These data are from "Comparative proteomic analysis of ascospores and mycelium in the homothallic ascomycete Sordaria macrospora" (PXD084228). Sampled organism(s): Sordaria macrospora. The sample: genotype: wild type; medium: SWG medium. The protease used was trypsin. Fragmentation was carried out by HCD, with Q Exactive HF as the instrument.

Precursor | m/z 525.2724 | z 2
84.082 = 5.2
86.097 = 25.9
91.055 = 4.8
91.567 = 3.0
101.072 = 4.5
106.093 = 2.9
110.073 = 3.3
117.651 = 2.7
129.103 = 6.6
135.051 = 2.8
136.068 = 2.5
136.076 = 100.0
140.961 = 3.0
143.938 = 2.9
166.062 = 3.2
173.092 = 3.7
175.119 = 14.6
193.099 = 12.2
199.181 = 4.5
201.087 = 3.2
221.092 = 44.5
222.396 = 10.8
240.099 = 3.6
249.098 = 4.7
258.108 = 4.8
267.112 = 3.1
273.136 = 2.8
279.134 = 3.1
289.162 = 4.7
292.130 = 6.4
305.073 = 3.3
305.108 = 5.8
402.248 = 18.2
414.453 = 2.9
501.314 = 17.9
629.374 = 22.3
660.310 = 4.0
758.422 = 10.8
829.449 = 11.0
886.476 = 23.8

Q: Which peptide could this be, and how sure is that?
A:
1. YGAEQVLNR (0.99)

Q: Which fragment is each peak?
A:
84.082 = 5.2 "?"
86.097 = 25.9 "immonium L/I"
91.055 = 4.8 "?"
91.567 = 3.0 "?"
101.072 = 4.5 "immonium Q"
106.093 = 2.9 "?"
110.073 = 3.3 "?"
117.651 = 2.7 "?"
129.103 = 6.6 "?"
135.051 = 2.8 "?"
136.068 = 2.5 "?"
136.076 = 100.0 "immonium Y"
140.961 = 3.0 "?"
143.938 = 2.9 "?"
166.062 = 3.2 "?"
173.092 = 3.7 "internal AE-28"
175.119 = 14.6 "y1"
193.099 = 12.2 "a2"
199.181 = 4.5 "?"
201.087 = 3.2 "internal AE"
221.092 = 44.5 "b2"
222.396 = 10.8 "?"
240.099 = 3.6 "internal EQ-18"
249.098 = 4.7 "?"
258.108 = 4.8 "internal EQ"
267.112 = 3.1 "?"
273.136 = 2.8 "?"
279.134 = 3.1 "?"
289.162 = 4.7 "y2"
292.130 = 6.4 "b3"
305.073 = 3.3 "?"
305.108 = 5.8 "?"
402.248 = 18.2 "y3"
414.453 = 2.9 "?"
501.314 = 17.9 "y4"
629.374 = 22.3 "y5"
660.310 = 4.0 "?"
758.422 = 10.8 "y6"
829.449 = 11.0 "y7"
886.476 = 23.8 "y8"

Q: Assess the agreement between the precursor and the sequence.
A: Computed m/z 525.2724, giving +0.1 ppm error.

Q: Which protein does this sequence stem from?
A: Arp2/3 complex 34 kDa subunit (SMACR_00432, A0A8S8ZUI1), residues 66 to 74.

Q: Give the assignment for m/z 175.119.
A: The peak at m/z 175.119 is y1: the last residue (R), charge 1+.